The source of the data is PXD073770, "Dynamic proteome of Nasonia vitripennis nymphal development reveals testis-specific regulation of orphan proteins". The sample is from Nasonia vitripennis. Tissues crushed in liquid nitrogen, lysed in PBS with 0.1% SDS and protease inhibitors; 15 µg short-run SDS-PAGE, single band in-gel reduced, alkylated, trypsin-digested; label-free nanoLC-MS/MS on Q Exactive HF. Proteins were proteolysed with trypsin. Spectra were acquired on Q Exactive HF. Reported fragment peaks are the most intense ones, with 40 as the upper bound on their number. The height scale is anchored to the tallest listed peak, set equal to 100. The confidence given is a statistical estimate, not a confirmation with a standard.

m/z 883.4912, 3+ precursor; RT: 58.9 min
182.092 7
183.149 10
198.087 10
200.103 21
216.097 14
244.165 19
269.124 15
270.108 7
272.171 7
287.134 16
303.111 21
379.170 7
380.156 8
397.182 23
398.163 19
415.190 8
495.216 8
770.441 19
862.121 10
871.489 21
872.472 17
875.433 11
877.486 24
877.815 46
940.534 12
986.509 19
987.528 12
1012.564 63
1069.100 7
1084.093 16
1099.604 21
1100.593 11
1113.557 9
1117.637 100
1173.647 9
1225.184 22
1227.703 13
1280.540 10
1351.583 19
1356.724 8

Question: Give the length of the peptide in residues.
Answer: Residue count: 25.

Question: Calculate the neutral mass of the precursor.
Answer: First m/z − 1.00728, then × 3: 2647.452 Da.

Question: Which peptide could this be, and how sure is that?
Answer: QASQPLPSIIKEEKLDTPIASASPK
Confidence: 0.99

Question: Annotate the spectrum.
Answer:
mz,ion
244.165,y2
770.441,y8
871.489,y9
986.509,y10
1099.604,y11
1227.703,y12
1356.724,y13
1012.564,y19²⁺
1069.100,y20²⁺
1117.637,y21²⁺
1225.184,y23²⁺
200.103,b2
287.134,b3
415.190,b4
182.092,b2-H2O
269.124,b3-H2O
270.108,b3-NH3
397.182,b4-H2O
398.163,b4-NH3
495.216,b5-NH3
877.486,p-H2O³⁺
877.815,p-NH3³⁺
198.087,internal-SQ-H2O
216.097,internal-SQ

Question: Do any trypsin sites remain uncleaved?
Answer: The chain stayed uncut after K11 and K14, which makes 2.

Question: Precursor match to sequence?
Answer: Calculated m/z: 883.4884; error: +3.2 ppm.

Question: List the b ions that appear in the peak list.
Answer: b2, b3 and b4.